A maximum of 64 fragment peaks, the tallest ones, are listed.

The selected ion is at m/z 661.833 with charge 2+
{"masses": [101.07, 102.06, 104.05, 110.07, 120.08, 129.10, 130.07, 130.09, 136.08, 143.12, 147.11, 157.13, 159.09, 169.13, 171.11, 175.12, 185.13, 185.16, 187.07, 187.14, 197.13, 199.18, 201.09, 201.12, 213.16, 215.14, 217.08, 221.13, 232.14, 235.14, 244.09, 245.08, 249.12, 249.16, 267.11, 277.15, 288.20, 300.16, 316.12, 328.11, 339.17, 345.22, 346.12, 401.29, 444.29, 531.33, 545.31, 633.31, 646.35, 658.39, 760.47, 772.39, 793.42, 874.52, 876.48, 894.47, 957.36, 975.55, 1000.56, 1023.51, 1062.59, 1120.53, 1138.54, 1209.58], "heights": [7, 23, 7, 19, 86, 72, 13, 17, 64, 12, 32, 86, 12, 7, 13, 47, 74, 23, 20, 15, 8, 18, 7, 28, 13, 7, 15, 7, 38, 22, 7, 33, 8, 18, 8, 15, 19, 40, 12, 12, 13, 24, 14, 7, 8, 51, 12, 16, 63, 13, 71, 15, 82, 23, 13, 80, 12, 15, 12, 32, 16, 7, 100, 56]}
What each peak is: {"y1+ +R": 175.12, "y2+ +G": 232.14, "y3+ +L": 345.22, "y4+ +V": 444.29, "y5+ +S": 531.33, "y6+ +D": 646.35, "y7+ +F": 793.42, "y8+ +T": 894.47, "y9+ +E": 1023.51, "y10+ +D": 1138.54, "y11+ +A": 1209.58, "b2+ +IA": 185.13, "b3+ +D": 300.16, "y10-H2O+": 1120.53, "a2+": 157.13, "int LG-CO": 143.12, "int LG": 171.11, "int VL-CO": 185.16, "int AD": 187.07, "int VL": 213.16, "int DE-CO": 217.08, "int TF-CO": 221.13, "int DE": 245.08, "int TF": 249.12, "int ADE": 316.12, "int DET-H2O": 328.11, "int DET": 346.12, "immonium E": 102.06, "immonium F": 120.08}
Proposed sequence: IADETFDSVLGR, probability 99%
Formula: C57H91N15O21
Explained intensity: 62%
Cleavages seen: 11 of 11
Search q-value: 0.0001
Neutral mass: 1321.651 Da

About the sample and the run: For digestion, trypsin was used.